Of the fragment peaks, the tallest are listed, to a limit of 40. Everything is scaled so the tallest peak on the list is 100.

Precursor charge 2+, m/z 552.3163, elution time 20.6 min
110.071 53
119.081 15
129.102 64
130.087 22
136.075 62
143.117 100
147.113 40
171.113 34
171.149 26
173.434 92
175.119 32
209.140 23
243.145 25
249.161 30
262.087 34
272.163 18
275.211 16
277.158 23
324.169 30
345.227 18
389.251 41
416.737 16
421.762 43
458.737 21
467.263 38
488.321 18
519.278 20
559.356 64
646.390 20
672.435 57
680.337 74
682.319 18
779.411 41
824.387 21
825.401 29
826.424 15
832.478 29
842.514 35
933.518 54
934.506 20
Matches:
1. GITC[Carbamidomethyl]IAVNKK	0.99
Modified residues: carbamidomethylation on C4
Precursor mass error: +1.1 ppm
Explained intensity: 43%
Backbone bonds with an ion: 8 of 9
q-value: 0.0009
Taxon: Fusobacterium nucleatum
Neutral mass: 1102.618 Da
Order not shown by the fragments: G1-I2
Assigned peaks:
110.071 53 none
119.081 15 none
129.102 64 y1-18
130.087 22 y1-17
136.075 62 none
143.117 100 a2
147.113 40 y1
171.113 34 b2
171.149 26 none
173.434 92 none
175.119 32 none
209.140 23 none
243.145 25 none
249.161 30 none
262.087 34 none
272.163 18 b3
275.211 16 y2
277.158 23 none
324.169 30 none
345.227 18 none
389.251 41 y3
416.737 16 y7(2+)
421.762 43 none
458.737 21 none
467.263 38 y8(2+)
488.321 18 y4
519.278 20 none
559.356 64 y5
646.390 20 none
672.435 57 y6
680.337 74 none
682.319 18 none
779.411 41 none
824.387 21 none
825.401 29 none
826.424 15 none
832.478 29 y7
842.514 35 none
933.518 54 y8
934.506 20 none

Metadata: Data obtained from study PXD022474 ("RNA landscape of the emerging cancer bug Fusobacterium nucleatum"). The sample is from Fusobacterium nucleatum subsp. nucleatum ATCC 23726. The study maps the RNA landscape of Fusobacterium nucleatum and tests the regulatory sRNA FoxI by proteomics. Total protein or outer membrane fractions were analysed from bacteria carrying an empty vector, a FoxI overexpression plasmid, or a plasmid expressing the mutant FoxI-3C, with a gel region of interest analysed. Conditions of this sample: strain: ATCC 23726. Proteolysis: trypsin. These are HCD spectra acquired on Orbitrap Fusion.